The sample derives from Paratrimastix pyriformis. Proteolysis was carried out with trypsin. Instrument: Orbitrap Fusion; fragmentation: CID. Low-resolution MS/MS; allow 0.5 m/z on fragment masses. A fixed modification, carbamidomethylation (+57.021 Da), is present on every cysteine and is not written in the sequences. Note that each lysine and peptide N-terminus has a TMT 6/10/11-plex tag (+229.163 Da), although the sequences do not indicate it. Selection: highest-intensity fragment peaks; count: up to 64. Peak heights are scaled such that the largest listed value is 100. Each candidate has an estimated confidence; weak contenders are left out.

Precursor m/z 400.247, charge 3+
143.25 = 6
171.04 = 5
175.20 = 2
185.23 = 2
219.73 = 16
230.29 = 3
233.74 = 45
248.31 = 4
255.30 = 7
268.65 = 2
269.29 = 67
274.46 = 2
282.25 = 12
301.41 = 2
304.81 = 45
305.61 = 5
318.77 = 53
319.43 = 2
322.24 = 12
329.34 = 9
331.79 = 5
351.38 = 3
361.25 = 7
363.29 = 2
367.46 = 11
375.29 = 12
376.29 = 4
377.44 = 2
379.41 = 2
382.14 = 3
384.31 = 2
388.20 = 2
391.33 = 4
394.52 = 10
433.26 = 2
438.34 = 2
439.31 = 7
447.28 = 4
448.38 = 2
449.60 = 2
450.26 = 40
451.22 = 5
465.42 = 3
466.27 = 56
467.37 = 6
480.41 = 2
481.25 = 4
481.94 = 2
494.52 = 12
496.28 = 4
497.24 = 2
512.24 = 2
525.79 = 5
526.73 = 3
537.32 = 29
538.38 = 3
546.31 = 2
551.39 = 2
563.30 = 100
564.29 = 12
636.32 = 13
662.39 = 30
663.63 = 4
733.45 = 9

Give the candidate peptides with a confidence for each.
VHAVIQFR (0.99)

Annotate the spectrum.
175.20 (y1 +R) | 322.24 (y2 +F) | 450.26 (y3 +Q) | 563.30 (y4 +I) | 282.25 (y4²⁺) | 662.39 (y5 +V) | 331.79 (y5²⁺) | 733.45 (y6 +A) | 367.46 (y6²⁺) | 329.34 (b1 +V) | 466.27 (b2 +H) | 233.74 (b2²⁺) | 537.32 (b3 +A) | 269.29 (b3²⁺) | 636.32 (b4 +V) | 318.77 (b4²⁺) | 375.29 (b5²⁺ +I) | 439.31 (b6²⁺ +Q) | 433.26 (y3-NH3) | 438.34 (a2) | 394.52 (precursor-H2O³⁺) | 451.22 (y3+i) | 467.37 (b2+i) | 538.38 (b3+i) | 564.29 (y4+i)

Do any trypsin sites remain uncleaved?
Zero missed sites.

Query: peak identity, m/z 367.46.
The peak at m/z 367.46 is y6²⁺: the last 6 residues (AVIQFR), charge 2+.

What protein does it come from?
Smad nuclear-interacting protein 1 (PAPYR_8050, A0ABQ8UBJ4), residues 317 to 324.